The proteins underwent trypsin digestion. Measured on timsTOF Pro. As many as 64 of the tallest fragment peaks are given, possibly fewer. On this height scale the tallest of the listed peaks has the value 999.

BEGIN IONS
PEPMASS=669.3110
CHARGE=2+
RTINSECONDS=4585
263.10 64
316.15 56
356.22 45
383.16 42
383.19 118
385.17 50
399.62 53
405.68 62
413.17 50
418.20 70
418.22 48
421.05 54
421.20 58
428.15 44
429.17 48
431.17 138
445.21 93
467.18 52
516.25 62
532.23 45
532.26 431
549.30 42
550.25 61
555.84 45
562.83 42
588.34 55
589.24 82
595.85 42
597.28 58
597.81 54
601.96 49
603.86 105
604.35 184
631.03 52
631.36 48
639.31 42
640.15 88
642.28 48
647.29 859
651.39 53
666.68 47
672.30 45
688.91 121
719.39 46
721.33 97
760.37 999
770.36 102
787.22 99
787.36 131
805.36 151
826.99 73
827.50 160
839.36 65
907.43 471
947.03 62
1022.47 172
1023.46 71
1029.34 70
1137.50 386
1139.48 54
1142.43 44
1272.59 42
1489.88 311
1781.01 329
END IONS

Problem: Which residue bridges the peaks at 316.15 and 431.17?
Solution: They sit 115.02 apart, and that matches aspartate (D) (residue mass 115.03).

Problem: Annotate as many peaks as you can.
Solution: 418.22: y3+ +GWR, 532.26: y4+ +N, 647.29: y5+ +D, 760.37: y6+ +L, 907.43: y7+ +F, 1022.47: y8+ +D, 1137.50: y9+ +D, 316.15: b3+ +SLD, 431.17: b4+ +D, 445.21: y7-H2O++, 413.17: b4-H2O+, 263.10: internal DF

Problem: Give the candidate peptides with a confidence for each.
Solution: SLDDFLDNGWR (prob. 0.99)

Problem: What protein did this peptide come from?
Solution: Galactose-3-O-sulfotransferase 2 (A0A8C7THK6, Oncorhynchus mykiss), residues 370 to 380; number of other genes with the same peptide: 7.

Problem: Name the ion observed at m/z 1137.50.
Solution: The peak at m/z 1137.50 comes from y9+, that is, the last 9 residues (DDFLDNGWR), charge 1+.

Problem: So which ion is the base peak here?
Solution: m/z 760.37 corresponds to y6+, i.e. the last 6 residues (LDNGWR), charge 1+.